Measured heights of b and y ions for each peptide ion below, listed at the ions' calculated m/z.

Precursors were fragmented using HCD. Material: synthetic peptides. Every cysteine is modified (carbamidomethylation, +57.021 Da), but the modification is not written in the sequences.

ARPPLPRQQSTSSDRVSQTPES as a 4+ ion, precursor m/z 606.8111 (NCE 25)
106.050 11 y1
228.146 2 b2
235.092 1 y2
332.145 19 y3
433.193 2 y4
452.230 1 y8++
559.964 1 b15+++
592.987 1 b16+++
616.847 1 b11++
621.998 3 b17+++
660.363 1 b12++
664.684 16 b18+++
698.366 100 b19+++
730.717 1 b20+++
761.392 1 b14++
773.732 48 b21+++

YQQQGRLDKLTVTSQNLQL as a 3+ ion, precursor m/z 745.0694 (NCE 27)
132.102 18 y1
260.160 31 y2
292.129 34 b2
373.245 3 y3
381.188 1 b6++
420.188 14 b3
548.246 11 b4
559.291 3 b9++
615.833 9 b10++
666.357 6 b11++
702.378 4 y6
715.891 11 b12++
761.369 4 b6
766.415 11 b13++
809.931 9 b14++
873.960 29 b15++
874.453 23 b7
930.982 100 b16++
971.539 4 y17++
987.524 30 b17++
989.480 14 b8
1051.553 5 b18++
1117.575 4 b9
1230.659 5 b10
1430.775 4 b12

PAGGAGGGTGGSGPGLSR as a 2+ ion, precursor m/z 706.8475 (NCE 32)
169.097 43 b2
175.119 11 y1
226.119 33 b3
262.151 21 y2
283.140 38 b4
354.177 41 b5
375.235 2 y3
411.199 10 b6
432.257 3 y4
444.730 2 y10++
468.220 4 b7
501.752 1 y12++
525.242 5 b8
529.309 17 y5
565.781 3 y14++
586.331 23 y6
594.292 2 y15++
622.803 17 y16++
626.289 5 b9
658.321 13 y17++
673.363 12 y7
683.311 1 b10
730.384 19 y8
740.332 1 b11
787.406 57 y9
827.364 2 b12
884.386 2 b13
888.453 29 y10
945.475 34 y11
1002.496 45 y12
1038.460 1 b15
1059.518 100 y13
1130.555 26 y14
1151.544 3 b16
1187.576 22 y15
1238.576 1 b17
1244.598 68 y16
1315.635 30 y17

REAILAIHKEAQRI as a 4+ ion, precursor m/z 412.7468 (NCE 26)
132.102 7 y1
288.203 3 y2
294.503 2 y7+++
327.700 1 b6++
332.198 4 y8+++
355.877 9 y9+++
357.188 55 b3
372.722 4 y6++
387.896 1 b10+++
393.572 13 y10+++
416.262 1 y3
441.251 45 y7++
470.272 73 b4
487.299 5 y4
497.793 26 y8++
533.312 100 y9++
581.341 2 b10++
583.356 14 b5
589.854 67 y10++
616.341 9 y5
654.393 7 b6
744.436 12 y6
881.495 2 y7

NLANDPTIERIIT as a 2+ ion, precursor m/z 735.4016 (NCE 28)
120.066 3 y1
228.134 98 b2
233.150 9 y2
299.171 45 b3
346.234 1 y3
413.214 9 b4
471.785 11 y8++
502.335 10 y4
528.241 23 b5
562.788 13 b10++
586.320 1 y10++
619.330 21 b11++
621.838 3 y11++
625.294 1 b6
631.377 19 y5
675.872 8 b12++
678.380 2 y12++
744.461 6 y6
839.426 2 b8
845.509 6 y7
942.562 100 y8
968.468 1 b9
1057.589 22 y9
1124.569 4 b10
1171.632 42 y10
1237.654 8 b11
1242.669 43 y11
1350.738 1 b12

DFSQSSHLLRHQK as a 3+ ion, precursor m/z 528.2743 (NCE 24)
147.113 2 y1
263.103 14 b2
275.171 1 y2
350.135 1 b3
412.230 1 y3
466.283 1 y7++
509.799 3 y8++
553.315 12 y9++
568.331 1 y4
617.344 13 y10++
654.826 1 b11++
660.860 100 y11++
718.855 2 b12++
734.394 2 y12++